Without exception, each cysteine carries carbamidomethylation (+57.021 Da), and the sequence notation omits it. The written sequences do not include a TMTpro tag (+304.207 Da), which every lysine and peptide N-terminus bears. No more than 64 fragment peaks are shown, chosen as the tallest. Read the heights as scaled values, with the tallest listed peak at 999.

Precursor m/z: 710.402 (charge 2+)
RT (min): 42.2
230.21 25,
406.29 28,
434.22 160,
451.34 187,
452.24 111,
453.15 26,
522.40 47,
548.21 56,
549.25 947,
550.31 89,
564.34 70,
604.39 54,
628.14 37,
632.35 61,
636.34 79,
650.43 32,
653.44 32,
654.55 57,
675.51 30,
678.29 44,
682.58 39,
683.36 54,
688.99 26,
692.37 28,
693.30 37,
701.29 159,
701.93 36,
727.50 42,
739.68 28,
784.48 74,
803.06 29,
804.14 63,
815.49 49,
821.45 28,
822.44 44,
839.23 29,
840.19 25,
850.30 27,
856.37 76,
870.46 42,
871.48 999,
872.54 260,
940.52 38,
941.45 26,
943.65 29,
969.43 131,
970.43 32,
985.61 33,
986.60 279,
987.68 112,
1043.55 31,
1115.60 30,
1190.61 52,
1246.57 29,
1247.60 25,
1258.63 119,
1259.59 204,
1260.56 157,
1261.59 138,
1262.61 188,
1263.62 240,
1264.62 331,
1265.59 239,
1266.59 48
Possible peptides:
- EN(+0.98)SGYLK (near certain)
Mods: deamidation on N2
Calculated monoisotopic mass: 1418.7902 Da
Intensity explained: 55%
Backbone bonds with an ion: 6 of 6
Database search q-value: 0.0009
Source protein: Mitochondrial import receptor subunit TOM70 (TOMM70, O94826)
Observed mass: 1418.789 Da
Order not fixed by the main ion series: none
Ion assignments: [(451.34, "y1"), (564.34, "y2"), (727.50, "y3"), (784.48, "y4"), (871.48, "y5"), (986.60, "y6"), (434.22, "b1"), (549.25, "b2"), (636.34, "b3"), (693.30, "b4"), (856.37, "b5"), (969.43, "b6"), (406.29, "a1"), (701.29, "prec-H2O++"), (550.31, "b2 isotope"), (872.54, "y5 isotope"), (970.43, "b6 isotope"), (987.68, "y6 isotope")]

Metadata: The sample was obtained from Homo sapiens. Sample details: material: retina (macular punch inferior to fovea); mixed in multiplex: post-mortem interval 12 h and 18 h, 7 donors; fraction: high pH fraction 22% acetonitrile. For digestion, trypsin was used. Instrument used: Orbitrap Eclipse. Fragmentation used: CID. MS2 resolution: low (0.5 m/z tolerance).